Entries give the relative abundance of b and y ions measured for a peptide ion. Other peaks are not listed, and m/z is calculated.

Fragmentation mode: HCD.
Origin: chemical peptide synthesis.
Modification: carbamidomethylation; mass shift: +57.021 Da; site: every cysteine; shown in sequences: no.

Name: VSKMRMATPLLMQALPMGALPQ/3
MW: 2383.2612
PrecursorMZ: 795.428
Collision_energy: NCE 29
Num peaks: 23
147.076 17 y1
244.129 100 y2
357.213 4 y3
558.307 2 b10^2+
614.849 4 b11^2+
680.369 3 b12^2+
713.365 5 y7
744.398 6 b13^2+
779.917 15 b14^2+
804.422 1 b7
836.459 14 b15^2+
884.985 2 b16^2+
905.470 3 b8
950.506 2 b17^2+
979.016 4 b18^2+
1014.535 11 b19^2+
1071.077 9 b20^2+
1115.606 2 b10
1228.690 2 b11
1359.731 2 b12
1487.790 1 b13
1558.827 2 b14
1671.911 8 b15

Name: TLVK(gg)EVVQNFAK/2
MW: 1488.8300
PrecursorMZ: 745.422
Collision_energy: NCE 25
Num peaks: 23
147.113 8 y1
215.139 35 b2
218.150 8 y2
314.207 13 b3
365.218 6 y3
479.261 16 y4
556.345 20 b4
588.822 50 y9^2+
607.320 24 y5
638.356 100 y10^2+
685.388 12 b5
694.898 10 y11^2+
706.388 27 y6
784.456 17 b6
805.457 29 y7
883.525 16 b7
934.499 58 y8
1011.583 7 b8
1125.626 5 b9
1176.637 44 y9
1272.695 5 b10
1275.706 19 y10
1343.732 7 b11

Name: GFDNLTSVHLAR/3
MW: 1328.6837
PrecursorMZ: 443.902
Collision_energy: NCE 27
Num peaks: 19
175.119 13 y1
205.097 61 b2
246.156 21 y2
248.653 27 y4^2+
298.187 12 y5^2+
320.124 15 b3
341.703 35 y6^2+
359.240 32 y3
392.227 100 y7^2+
434.167 3 b4
448.769 45 y8^2+
496.299 67 y4
505.791 30 y9^2+
547.251 3 b5
563.304 94 y10^2+
595.367 24 y5
682.399 61 y6
783.447 77 y7
896.531 10 y8

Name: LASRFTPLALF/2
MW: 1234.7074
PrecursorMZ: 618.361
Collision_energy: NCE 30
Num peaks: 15
166.086 21 y1
185.128 9 b2
279.170 27 y2
338.692 1 b6^2+
387.219 11 b7^2+
443.761 14 b8^2+
479.279 26 b9^2+
535.821 4 b10^2+
560.344 3 y5
676.378 13 b6
773.430 4 b7
886.515 22 b8
957.552 100 b9
1051.594 1 y9
1070.636 13 b10

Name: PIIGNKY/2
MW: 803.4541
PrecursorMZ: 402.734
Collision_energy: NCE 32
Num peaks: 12
182.081 37 y1
211.144 100 b2
310.176 58 y2
324.228 10 b3
354.208 2 y6^2+
381.250 7 b4
424.219 21 y3
481.241 62 y4
495.293 4 b5
594.325 82 y5
623.388 2 b6
707.409 30 y6

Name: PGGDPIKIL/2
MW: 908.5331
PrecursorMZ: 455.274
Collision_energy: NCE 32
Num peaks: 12
132.102 3 y1
155.081 12 b2
212.103 9 b3
245.186 21 y2
327.130 100 b4
373.281 17 y3
389.727 15 b8^2+
424.183 18 b5
537.267 48 b6
583.418 15 y5
665.362 27 b7
812.488 14 y8